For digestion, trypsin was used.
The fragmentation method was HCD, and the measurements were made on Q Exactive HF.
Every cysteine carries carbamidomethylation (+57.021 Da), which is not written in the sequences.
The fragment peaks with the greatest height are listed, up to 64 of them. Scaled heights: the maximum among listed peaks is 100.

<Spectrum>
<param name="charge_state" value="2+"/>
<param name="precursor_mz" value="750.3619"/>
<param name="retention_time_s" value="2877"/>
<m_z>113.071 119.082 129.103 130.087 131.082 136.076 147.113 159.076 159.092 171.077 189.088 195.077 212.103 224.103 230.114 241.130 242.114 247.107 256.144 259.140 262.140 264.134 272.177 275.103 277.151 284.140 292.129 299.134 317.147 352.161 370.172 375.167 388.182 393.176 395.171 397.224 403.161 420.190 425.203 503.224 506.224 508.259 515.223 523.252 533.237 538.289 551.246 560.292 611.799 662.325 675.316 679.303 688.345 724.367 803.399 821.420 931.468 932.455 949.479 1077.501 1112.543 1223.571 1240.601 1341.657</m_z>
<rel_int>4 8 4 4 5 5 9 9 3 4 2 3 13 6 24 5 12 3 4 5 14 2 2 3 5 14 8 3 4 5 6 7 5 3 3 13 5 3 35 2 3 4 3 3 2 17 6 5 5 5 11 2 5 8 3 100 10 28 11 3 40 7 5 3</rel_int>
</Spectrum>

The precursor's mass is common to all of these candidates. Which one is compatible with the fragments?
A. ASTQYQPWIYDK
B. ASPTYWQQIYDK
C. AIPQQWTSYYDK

A, sequence ASTQYQPWIYDK. Matching b and y ions: 14 for A, 6 for B and 5 for C.

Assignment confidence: almost certain
Ion assignments:
147.113,y1
262.140,y2
425.203,y3
538.289,y4
724.367,y5
821.420,y6
949.479,y7
1112.543,y8
1240.601,y9
1341.657,y10
159.076,b2
388.182,b4
551.246,b5
679.303,b6
129.103,y1-H2O
130.087,y1-NH3
931.468,y7-H2O
932.455,y7-NH3
1223.571,y9-NH3
611.799,y9-H2O^2
662.325,y10-H2O^2
242.114,b3-H2O
370.172,b4-H2O
533.237,b5-H2O
131.082,a2
523.252,a5
171.077,ST-H2O internal
189.088,ST internal
212.103,TQ-H2O internal
230.114,TQ internal
256.144,PW-CO internal
264.134,QY-CO internal
284.140,PW internal
292.129,QY internal
299.134,STQ-H2O internal
317.147,STQ internal
375.167,TQY-H2O internal
393.176,TQY internal
397.224,PWI internal
420.190,QYQ internal
560.292,PWIY internal
675.316,PWIYD internal
136.076,immonium Y
159.092,immonium W